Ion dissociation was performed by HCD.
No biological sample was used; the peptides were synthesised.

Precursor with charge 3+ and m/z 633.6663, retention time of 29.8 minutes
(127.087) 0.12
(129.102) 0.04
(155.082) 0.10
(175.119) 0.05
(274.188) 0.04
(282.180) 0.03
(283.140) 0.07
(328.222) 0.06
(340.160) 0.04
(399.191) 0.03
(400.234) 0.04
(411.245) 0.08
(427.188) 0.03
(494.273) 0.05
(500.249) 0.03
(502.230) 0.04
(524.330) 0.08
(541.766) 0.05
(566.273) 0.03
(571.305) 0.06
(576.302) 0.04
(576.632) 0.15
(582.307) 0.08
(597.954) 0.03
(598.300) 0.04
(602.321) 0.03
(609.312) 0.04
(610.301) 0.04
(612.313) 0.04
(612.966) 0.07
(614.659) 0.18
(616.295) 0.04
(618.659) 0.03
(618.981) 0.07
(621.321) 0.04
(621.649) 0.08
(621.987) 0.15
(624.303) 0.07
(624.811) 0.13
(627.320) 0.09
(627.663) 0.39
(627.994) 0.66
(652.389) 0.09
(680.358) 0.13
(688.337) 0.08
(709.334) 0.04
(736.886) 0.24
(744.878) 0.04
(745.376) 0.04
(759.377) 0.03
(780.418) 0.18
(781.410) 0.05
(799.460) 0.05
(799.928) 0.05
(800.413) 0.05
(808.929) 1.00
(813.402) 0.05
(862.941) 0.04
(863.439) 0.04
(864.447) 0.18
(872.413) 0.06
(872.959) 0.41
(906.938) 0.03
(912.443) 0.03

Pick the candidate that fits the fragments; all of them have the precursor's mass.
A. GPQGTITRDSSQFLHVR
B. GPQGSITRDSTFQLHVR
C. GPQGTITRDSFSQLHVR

GPQGSITRDSTFQLHVR, labeled B. Compare the matched b and y ions: 16 for A, 23 for B and 16 for C.

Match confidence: near certain, 99%
Annotated peaks:
- a2, 127.087
- b2, 155.082
- y1, 175.119
- y2, 274.188
- b3, 283.140
- b4, 340.160
- y6^2, 400.234
- y3, 411.245
- b5, 427.188
- y8^2, 494.273
- b10^2, 500.249
- y4, 524.330
- b11-H2O^2, 541.766
- y15^3, 582.307
- y16^3, 614.659
- y10-NH3^2, 621.321
- b12^2, 624.303
- p-H2O^3, 627.663
- p-NH3^3, 627.994
- y5, 652.389
- y11^2, 680.358
- b13^2, 688.337
- b14^2, 744.878
- b14^2 isotope, 745.376
- y13^2, 780.418
- y6, 799.460
- y14-H2O^2, 799.928
- y14-NH3^2, 800.413
- y14^2, 808.929
- b15^2, 813.402
- b16^2, 862.941
- b16^2 isotope, 863.439
- y15-NH3^2, 864.447
- y15^2, 872.959
- b9, 912.443